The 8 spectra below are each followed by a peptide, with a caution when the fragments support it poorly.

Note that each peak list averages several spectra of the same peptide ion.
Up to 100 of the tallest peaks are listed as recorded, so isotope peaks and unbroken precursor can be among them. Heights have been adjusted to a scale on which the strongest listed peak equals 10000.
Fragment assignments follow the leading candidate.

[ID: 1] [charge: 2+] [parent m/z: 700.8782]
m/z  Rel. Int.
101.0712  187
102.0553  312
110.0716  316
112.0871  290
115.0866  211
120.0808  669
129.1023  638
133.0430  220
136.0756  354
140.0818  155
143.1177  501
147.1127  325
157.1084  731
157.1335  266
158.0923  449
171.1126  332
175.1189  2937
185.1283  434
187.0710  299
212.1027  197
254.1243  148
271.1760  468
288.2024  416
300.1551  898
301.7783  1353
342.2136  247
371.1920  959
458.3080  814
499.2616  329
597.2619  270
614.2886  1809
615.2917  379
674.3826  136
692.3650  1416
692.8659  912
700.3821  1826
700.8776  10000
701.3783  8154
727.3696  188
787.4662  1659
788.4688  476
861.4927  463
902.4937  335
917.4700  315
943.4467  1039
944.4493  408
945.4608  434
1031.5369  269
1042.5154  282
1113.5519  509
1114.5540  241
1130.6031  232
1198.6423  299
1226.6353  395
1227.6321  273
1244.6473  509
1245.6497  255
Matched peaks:
precursor++ 700.8776
precursor++ 13C 701.3783
y1 175.1189
b5 614.2886
y7 787.4662
precursor-NH3++ 692.3650
b8 943.4467
precursor-NH3++ 13C 692.8659
EVA internal 300.1551
y4 458.3080
y1-H2O 157.1084
y11 1244.6473
b10 1113.5519
VA-CO internal 143.1177
y7 13C 788.4688
y2-NH3 271.1760
y1-NH3 158.0923
b8 13C2 945.4608
AL internal 185.1283
y2 288.2024
b8 13C 944.4493
b11 1226.6353
b5 13C 615.2917
y8 902.4937
VA internal 171.1126
b4 499.2616
Imm-E 102.0553
a11 1198.6423
Imm-R-NH3 112.0871
b9 1042.5154
b11 13C 1227.6321
b5-NH3 597.2619
y9 1031.5369
AL-CO internal 157.1335
y11 13C 1245.6497
b10 13C 1114.5540
y10 1130.6031
b6 727.3696
b2-NH3 254.1243
y6 674.3826
Proposed sequence: RNVEDLSEVALR
Confidence in the match: 99%
Molecular formula: C58H101N19O21
Share of listed intensity explained: 82%
Protein match: L-lactate dehydrogenase (lldD, P33232)
Residues the ladder does not order: S7-E8

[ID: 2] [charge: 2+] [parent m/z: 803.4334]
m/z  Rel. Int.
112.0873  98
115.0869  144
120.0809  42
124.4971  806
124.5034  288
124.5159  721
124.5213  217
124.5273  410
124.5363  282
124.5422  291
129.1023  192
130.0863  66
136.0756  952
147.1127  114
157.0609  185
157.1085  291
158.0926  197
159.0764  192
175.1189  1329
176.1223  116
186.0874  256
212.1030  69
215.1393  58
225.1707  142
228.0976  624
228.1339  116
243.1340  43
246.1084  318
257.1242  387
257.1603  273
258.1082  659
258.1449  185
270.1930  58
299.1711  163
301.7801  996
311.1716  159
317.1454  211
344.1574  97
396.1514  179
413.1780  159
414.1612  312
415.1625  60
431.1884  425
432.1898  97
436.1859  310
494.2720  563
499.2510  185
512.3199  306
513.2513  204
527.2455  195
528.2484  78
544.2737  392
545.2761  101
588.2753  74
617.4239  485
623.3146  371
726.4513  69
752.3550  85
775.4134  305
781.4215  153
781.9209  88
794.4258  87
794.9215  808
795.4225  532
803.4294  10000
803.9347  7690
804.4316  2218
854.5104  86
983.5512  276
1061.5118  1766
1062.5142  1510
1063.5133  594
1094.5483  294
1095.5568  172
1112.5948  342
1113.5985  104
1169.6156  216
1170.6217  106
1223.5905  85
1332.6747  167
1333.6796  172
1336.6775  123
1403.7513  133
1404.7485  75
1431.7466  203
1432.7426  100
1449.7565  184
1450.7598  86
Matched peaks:
precursor++ 803.4294
precursor++ 13C 803.9347
precursor++ 13C2 804.4316
y1 175.1189
Imm-Y 136.0756
precursor-NH3++ 794.9215
y4 494.2720
precursor-NH3++ 13C 795.4225
y5 623.3146
b9 1112.5948
b4 512.3199
y9 1094.5483
y1-H2O 157.1085
b8 983.5512
y2-NH3 257.1603
b10 1169.6156
b12 1431.7466
y1-NH3 158.0926
y12 1449.7565
y9 13C 1095.5568
b11 13C 1333.6796
b11 1332.6747
a12 1403.7513
y11 1336.6775
y1 13C 176.1223
b10 13C 1170.6217
b9 13C 1113.5985
b12 13C 1432.7426
Imm-R-NH3 112.0873
precursor-H2O++ 794.4258
y12 13C 1450.7598
b7 854.5104
y10 1223.5905
y6 752.3550
a12 13C 1404.7485
b6 726.4513
b2 270.1930
Proposed sequence: RLLETLQEEGYVR
Confidence in the match: 99%
Molecular formula: C70H116N20O23
Share of listed intensity explained: 64%
Protein match: DNA-binding transcriptional activator MhpR (mhpR, P77569)
Residues the ladder does not order: T5-L6

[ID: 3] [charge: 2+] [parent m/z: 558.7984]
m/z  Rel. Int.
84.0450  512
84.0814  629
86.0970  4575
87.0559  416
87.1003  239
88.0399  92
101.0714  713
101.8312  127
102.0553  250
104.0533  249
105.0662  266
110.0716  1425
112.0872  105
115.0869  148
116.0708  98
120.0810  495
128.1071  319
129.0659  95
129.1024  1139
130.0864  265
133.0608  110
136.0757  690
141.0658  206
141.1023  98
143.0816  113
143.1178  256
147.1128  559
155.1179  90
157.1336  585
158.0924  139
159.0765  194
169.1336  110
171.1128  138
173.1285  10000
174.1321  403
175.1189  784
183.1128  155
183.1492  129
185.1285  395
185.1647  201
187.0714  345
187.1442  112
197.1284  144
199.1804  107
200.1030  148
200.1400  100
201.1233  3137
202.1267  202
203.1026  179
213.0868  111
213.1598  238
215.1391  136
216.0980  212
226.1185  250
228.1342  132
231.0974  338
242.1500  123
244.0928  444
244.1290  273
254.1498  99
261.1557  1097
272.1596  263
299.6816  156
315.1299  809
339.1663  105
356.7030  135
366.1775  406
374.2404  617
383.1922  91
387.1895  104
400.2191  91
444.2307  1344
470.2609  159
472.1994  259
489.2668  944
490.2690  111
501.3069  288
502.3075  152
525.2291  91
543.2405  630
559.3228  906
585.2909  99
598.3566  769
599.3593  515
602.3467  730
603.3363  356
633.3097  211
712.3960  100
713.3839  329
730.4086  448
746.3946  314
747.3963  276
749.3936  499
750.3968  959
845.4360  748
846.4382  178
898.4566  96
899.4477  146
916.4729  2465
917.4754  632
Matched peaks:
a2 173.1285
Imm-L/I 86.0970
b2 201.1233
y8 916.4729
y1-H2O 129.1024
y2 261.1557
y4 489.2668
ADQ internal 315.1299
y7 845.4360
y5 602.3467
Imm-Q 101.0714
y8 13C 917.4754
Imm-K-NH3 84.0814
y3 374.2404
IA-CO internal 157.1336
y1 147.1128
Imm-Q-NH3 84.0450
y6 730.4086
DQ internal 244.0928
Imm-N 87.0559
a2 13C 174.1321
IA internal 185.1285
AD internal 187.0714
y6-NH3 713.3839
y2-NH3 244.1290
y1-NH3 130.0864
b3 272.1596
DQID internal 472.1994
Imm-L/I 13C 87.1003
DQ-CO internal 216.0980
b2 13C 202.1267
AD-CO internal 159.0765
y7 13C 846.4382
QIDI internal 470.2609
b2-H2O 183.1128
y8-NH3 899.4477
y6-H2O++ 356.7030
IN internal 228.1342
QI internal 242.1500
y4 13C 490.2690
b4 387.1895
IN-CO internal 200.1400
y6-H2O 712.3960
b3-H2O 254.1498
y8-H2O 898.4566
Imm-D 88.0399
Proposed sequence: SIADQIDINK
Confidence in the match: 99%
Molecular formula: C47H81N13O18
Share of listed intensity explained: 69%
Protein match: Glutathione hydrolase proenzyme (ggt, P18956)
Residues the ladder does not order: S1-I2

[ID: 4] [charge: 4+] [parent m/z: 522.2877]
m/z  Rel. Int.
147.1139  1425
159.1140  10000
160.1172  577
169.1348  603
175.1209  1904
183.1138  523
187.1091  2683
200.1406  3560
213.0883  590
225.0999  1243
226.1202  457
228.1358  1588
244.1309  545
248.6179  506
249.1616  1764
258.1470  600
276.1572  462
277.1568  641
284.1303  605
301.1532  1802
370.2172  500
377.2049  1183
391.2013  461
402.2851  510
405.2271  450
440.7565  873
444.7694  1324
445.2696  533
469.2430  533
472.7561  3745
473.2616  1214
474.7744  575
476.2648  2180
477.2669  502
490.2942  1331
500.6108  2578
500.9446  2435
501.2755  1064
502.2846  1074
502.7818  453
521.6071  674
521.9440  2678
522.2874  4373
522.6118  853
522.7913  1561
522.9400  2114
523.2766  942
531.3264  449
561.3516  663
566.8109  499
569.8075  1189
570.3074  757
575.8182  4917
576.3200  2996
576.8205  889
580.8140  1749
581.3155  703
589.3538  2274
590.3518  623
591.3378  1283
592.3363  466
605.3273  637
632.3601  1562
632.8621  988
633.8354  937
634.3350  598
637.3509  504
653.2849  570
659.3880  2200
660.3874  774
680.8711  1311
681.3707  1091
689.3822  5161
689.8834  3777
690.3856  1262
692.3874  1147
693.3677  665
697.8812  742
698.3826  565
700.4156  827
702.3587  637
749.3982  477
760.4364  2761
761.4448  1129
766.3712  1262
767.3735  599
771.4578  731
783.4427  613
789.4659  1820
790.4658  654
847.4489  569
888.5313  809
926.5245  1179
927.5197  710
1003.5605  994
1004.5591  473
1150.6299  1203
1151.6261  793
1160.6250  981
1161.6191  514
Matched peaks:
precursor++++ 522.2874
b5 589.3538
b4 476.2648
b7 789.4659
y11++ 580.8140
y1 147.1139
y4 490.2942
y5 591.3378
b10++ 569.8075
y3 377.2049
b8 926.5245
y6 692.3874
y11 1160.6250
b12++ 633.8354
b10++ 13C 570.3074
b13++ 697.8812
b7-H2O 771.4578
b8 13C 927.5197
y11++ 13C 581.3155
a5 561.3516
b7 13C 790.4658
b11++ 605.3273
b5 13C 590.3518
PDA internal 284.1303
y2-H2O 258.1470
b12++ 13C 634.3350
y9++ 474.7744
b13++ 13C 698.3826
PDAGK internal 469.2430
y11 13C 1161.6191
b4 13C 477.2669
y14++ 749.3982
y5 13C 592.3363
y2 276.1572
b3 405.2271
Proposed sequence: RTFAIISHPDAGKTTITEK
Confidence in the match: 99%
Molecular formula: C92H152N26O29
Share of listed intensity explained: 27%
Protein match: Peptide chain release factor RF3 (prfC, P0A7I4)
Residues the ladder does not order: R1-F3, I6-S7, P9-D10

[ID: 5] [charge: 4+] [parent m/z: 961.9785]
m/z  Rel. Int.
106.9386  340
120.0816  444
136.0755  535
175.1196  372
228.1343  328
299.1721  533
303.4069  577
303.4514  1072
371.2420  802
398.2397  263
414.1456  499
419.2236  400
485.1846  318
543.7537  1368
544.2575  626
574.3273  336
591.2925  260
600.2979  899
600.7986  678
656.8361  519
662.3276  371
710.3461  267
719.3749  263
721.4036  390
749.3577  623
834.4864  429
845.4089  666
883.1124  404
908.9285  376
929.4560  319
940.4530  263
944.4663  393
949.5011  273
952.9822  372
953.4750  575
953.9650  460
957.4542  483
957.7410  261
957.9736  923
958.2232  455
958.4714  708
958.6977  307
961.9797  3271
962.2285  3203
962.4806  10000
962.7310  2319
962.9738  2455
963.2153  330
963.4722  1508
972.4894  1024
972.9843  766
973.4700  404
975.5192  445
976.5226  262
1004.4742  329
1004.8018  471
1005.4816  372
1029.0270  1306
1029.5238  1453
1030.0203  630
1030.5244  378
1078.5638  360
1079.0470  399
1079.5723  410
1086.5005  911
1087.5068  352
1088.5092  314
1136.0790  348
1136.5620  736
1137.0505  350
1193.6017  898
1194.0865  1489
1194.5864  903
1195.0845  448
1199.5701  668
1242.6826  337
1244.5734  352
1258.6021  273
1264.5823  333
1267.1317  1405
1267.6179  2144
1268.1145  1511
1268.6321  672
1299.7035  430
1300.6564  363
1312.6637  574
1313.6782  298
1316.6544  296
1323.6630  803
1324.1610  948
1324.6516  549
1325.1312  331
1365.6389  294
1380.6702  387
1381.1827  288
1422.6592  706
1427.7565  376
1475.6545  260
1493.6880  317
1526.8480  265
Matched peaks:
precursor++++ 13C2 962.4806
precursor++++ 961.9797
precursor++++ 13C 962.2285
precursor++++ 13C3 962.7310
y22++ 13C 1267.6179
y22++ 13C2 1268.1145
y21++ 13C 1194.0865
y18++ 13C 1029.5238
y22++ 1267.1317
b9++ 543.7537
y18++ 1029.0270
y17++ 972.4894
y23++ 13C 1324.1610
b9 1086.5005
y21++ 13C2 1194.5864
b10++ 600.2979
y21++ 1193.6017
y23++ 1323.6630
b3 371.2420
y17++ 13C 972.9843
y20++ 13C 1136.5620
b10++ 13C 600.7986
y22++ 13C3 1268.6321
b10 1199.5701
b14++ 845.4089
y18++ 13C2 1030.0203
b9++ 13C 544.2575
b11 1312.6637
y23++ 13C2 1324.6516
b11++ 656.8361
b8 957.4542
b26+++ 13C 1004.8018
y21++ 13C3 1195.0845
Imm-F 120.0816
y7 834.4864
y17++ 13C2 973.4700
y6 721.4036
y18++ 13C3 1030.5244
y1 175.1196
y19++ 1078.5638
b9 13C 1087.5068
y20++ 13C2 1137.0505
y20++ 1136.0790
y5 574.3273
y23++ 13C3 1325.1312
b26+++ 1004.4742
a8 929.4560
b9 13C2 1088.5092
b11 13C 1313.6782
y8 949.5011
y22-NH3++ 1258.6021
y19+++ 719.3749
b8-NH3 940.4530
precursor-NH3++++ 957.7410
b10-H2O++ 591.2925
Proposed sequence: RLTPSNC(cam)QELLFDDVLSVERAGEEHDIFANTLR
Confidence in the match: 99%
Molecular formula: C165H262N48O56S
Share of listed intensity explained: 70%
Residues the ladder does not order: R1-T3, P4-Q8, S17-H25, A29-L32

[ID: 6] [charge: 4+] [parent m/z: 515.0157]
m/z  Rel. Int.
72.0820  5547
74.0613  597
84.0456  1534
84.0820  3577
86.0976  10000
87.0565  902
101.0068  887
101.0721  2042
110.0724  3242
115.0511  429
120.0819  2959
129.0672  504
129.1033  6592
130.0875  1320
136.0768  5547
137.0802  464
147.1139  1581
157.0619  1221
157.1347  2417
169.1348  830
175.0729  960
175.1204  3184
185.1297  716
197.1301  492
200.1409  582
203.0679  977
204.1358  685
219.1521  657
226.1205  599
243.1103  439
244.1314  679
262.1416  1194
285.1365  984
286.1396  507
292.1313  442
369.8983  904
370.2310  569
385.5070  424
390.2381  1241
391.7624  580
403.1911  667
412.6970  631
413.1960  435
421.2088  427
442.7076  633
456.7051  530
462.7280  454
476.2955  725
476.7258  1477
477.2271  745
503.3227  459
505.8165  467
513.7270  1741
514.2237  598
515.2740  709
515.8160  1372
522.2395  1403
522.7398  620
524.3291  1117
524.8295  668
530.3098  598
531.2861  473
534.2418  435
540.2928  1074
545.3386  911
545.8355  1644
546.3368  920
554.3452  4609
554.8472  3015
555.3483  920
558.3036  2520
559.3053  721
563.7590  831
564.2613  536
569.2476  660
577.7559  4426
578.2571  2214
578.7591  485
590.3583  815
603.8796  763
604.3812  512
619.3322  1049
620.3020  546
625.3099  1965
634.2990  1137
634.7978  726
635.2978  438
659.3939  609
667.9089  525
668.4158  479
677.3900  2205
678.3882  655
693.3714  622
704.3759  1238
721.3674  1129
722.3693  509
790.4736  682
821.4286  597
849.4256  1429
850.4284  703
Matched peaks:
Imm-L/I 86.0976
y1-H2O 129.1033
b10++ 577.7559
Imm-K-NH3 84.0820
Imm-H 110.0724
Imm-F 120.0819
b10++ 13C 578.2571
y6 677.3900
Imm-Q 101.0721
y1 147.1139
Imm-Q-NH3 84.0456
y1-NH3 130.0875
y3 390.2381
y2 262.1416
b11++ 634.2990
b2 203.0679
a2 175.0729
Imm-N 87.0565
y5 590.3583
b11++ 13C 634.7978
y7 790.4736
y2-H2O 244.1314
b10-NH3++ 569.2476
y6 13C 678.3882
y1++ 74.0613
b8++ 456.7051
b10++ 13C2 578.7591
y4 503.3227
b11++ 13C2 635.2978
b10+++ 385.5070
Proposed sequence: SDFPRGDHNQLISSIKDK
Confidence in the match: 99%
Molecular formula: C88H141N27O30
Share of listed intensity explained: 42%
Protein match: Hydroxyacylglutathione hydrolase GloC (gloC, P75849)
Residues the ladder does not order: S1-D2, F3-H8, N9-Q10

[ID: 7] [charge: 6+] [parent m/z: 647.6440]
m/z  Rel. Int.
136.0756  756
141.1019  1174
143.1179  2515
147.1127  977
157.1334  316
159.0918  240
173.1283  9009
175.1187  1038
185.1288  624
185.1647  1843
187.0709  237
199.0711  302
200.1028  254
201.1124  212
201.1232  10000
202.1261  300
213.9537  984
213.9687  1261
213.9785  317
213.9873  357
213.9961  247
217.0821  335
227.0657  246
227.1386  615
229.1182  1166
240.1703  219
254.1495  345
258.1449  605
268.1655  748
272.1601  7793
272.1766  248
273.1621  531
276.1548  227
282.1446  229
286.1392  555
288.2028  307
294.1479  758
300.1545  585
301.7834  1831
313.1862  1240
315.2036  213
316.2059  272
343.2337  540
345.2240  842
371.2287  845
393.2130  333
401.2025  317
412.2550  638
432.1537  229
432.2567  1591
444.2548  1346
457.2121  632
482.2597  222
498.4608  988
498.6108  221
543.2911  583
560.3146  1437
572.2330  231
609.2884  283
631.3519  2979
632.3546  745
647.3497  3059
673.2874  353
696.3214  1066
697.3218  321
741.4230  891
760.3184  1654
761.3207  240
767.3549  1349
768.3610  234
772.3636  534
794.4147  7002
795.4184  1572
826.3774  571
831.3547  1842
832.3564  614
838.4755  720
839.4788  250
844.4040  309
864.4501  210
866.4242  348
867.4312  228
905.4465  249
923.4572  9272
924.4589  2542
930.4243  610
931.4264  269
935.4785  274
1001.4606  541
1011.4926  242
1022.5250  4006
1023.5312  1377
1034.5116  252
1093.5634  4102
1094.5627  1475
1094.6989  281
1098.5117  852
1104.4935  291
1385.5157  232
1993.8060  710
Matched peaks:
y7 831.3547
y6 760.3184
y7-CH4SO 767.3549
b3++ 229.1182
y6-CH4SO 696.3214
y1 147.1127
y2 294.1479
Imm-Y 136.0756
y3 457.2121
y7 13C 832.3564
y8 930.4243
y9 1001.4606
y5 673.2874
b21+++ 866.4242
y3-CH4SO 393.2130
y6-CH4SO 13C 697.3218
y5-CH4SO 609.2884
y8 13C 931.4264
y10-CH4SO 1034.5116
y6 13C 761.3207
Imm-W 159.0918
y7-CH4SO 13C 768.3610
y4 572.2330
Proposed sequence: RWNM(ox)LHPM(ox)ETPRVPYIAQVMNDAPAVASTDYM(ox)K
Confidence in the match: 35%
Also possible: RWNMLHPM(ox)ETPRVPYIAQVM(ox)NDAPAVASTDYM(ox)K (confidence 35%); RWNM(ox)LHPMETPRVPYIAQVM(ox)NDAPAVASTDYM(ox)K (confidence 20%)
Positional isomers that this scan does not fully resolve.

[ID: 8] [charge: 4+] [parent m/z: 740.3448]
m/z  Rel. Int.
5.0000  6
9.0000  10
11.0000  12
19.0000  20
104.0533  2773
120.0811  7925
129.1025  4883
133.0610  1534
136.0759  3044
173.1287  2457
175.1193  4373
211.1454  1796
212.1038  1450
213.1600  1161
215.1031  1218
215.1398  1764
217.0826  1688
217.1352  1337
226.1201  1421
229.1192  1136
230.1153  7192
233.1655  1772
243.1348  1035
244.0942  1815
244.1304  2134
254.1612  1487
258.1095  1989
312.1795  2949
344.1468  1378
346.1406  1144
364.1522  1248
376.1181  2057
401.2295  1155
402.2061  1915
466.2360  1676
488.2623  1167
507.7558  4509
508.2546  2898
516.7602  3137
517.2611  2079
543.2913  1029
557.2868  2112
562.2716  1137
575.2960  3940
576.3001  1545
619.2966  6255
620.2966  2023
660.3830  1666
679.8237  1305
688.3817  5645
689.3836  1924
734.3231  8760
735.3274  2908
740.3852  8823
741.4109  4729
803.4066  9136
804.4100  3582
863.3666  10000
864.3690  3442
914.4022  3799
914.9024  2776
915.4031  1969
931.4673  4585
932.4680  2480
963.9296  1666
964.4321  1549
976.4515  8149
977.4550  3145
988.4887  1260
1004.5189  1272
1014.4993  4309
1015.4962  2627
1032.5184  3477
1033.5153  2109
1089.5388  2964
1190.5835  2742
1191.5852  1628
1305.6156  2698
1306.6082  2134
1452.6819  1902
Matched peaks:
y7 863.3666
b7 803.4066
y6 734.3231
y8 976.4515
Imm-F 120.0811
QT internal 230.1153
y5 619.2966
b6 688.3817
b8 931.4673
b9-H2O++ 507.7558
y1 175.1193
b9-H2O 1014.4993
b5 575.2960
y15++ 914.4022
b7 13C 804.4100
b9 1032.5184
y7 13C 864.3690
y8 13C 977.4550
b9++ 516.7602
Imm-Y 136.0759
y9 1089.5388
y2 312.1795
y6 13C 735.3274
b9-H2O++ 13C 508.2546
y15++ 13C 914.9024
Imm-M 104.0533
y10 1190.5835
y11 1305.6156
b9-H2O 13C 1015.4962
b8 13C 932.4680
y11 13C 1306.6082
b5-H2O 557.2868
b9 13C 1033.5153
b9++ 13C 517.2611
DEM internal 376.1181
y5 13C 620.2966
y15++ 13C2 915.4031
b6 13C 689.3836
b7++ 402.2061
y12 1452.6819
DQ internal 244.0942
TL internal 215.1398
DT internal 217.0826
b8++ 466.2360
a6 660.3830
y16++ 963.9296
y10 13C 1191.5852
y16++ 13C 964.4321
b5 13C 576.3001
b2 254.1612
QT-H2O internal 212.1038
VDE internal 344.1468
b12-NH3++ 679.8237
a9 1004.5189
FDT internal 364.1522
VD internal 215.1031
b4 488.2623
b3 401.2295
FDT-H2O internal 346.1406
y4 562.2716
LD internal 229.1192
LE internal 243.1348
Proposed sequence: RPFSSLDQTVDEMFDTLLEN(deam)GSYHR
Confidence in the match: 99%
Molecular formula: C128H192N34O45S
Share of listed intensity explained: 84%
Residues the ladder does not order: R1-P2, D11-M13, S22-Y23

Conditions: The sample analysed here came from Escherichia coli. Ion dissociation was performed by HCD.